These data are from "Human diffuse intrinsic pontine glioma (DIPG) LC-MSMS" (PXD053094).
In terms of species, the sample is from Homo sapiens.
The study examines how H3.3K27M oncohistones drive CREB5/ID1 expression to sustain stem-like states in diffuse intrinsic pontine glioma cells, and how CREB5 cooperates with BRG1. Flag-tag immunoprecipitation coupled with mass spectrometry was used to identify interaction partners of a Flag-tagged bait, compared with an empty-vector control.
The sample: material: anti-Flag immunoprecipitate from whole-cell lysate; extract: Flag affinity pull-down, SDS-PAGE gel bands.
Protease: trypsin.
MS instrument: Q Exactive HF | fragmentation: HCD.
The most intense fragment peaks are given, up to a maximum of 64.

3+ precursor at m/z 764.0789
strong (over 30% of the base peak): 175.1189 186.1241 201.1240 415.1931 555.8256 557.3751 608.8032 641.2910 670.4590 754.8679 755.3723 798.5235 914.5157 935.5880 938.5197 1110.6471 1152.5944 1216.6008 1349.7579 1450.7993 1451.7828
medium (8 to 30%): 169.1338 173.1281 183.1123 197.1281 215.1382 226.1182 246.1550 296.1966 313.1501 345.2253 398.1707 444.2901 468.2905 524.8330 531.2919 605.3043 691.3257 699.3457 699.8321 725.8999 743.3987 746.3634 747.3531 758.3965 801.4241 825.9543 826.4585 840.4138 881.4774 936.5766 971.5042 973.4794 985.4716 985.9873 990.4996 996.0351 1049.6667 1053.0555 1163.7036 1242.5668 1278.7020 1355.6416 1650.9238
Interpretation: [Carbamidomethyl]-KNDPQSITADDLHQLLVVAR (prob. 90%)
PTMs: carbamidomethylation on the N-terminus
Theoretical neutral mass: 2289.2077 Da
Precursor mass error: +3.1 ppm
Matched intensity: 54%
Cleavages seen: 17 of 19
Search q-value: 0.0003
From protein: Mini-chromosome maintenance complex-binding protein (MCMBP, Q9BTE3)
Species: Homo sapiens
Measured neutral mass: 2289.215 Da
Ion assignments: 173.13 [internal-SI-CO] | 175.12 [y1] | 183.11 [internal-SI-H2O] | 186.12 [b1] | 197.13 [internal-IT-H2O] | 201.12 [internal-SI] | 215.14 [internal-IT] | 226.12 [internal-PQ] | 246.16 [y2] | 313.15 [internal-PQS] | 345.23 [y3] | 398.17 [b3-NH3] | 415.19 [b3] | 444.29 [y4] | 468.29 [y8++] | 524.83 [y9++] | 557.38 [y5] | 670.46 [y6] | 725.90 [y13++] | 758.40 [precursor-NH3+++] | 798.52 [y7] | 825.95 [y15++] | 826.46 [y15++ 13C] | 840.41 [b7] | 881.48 [y16-NH3++] | 935.59 [y8] | 938.52 [y17++] | 996.04 [y18++] | 1053.06 [y19++] | 1163.70 [y10] | 1242.57 [b11] | 1278.70 [y11] | 1349.76 [y12] | 1355.64 [b12] | 1450.80 [y13] | 1650.92 [y15]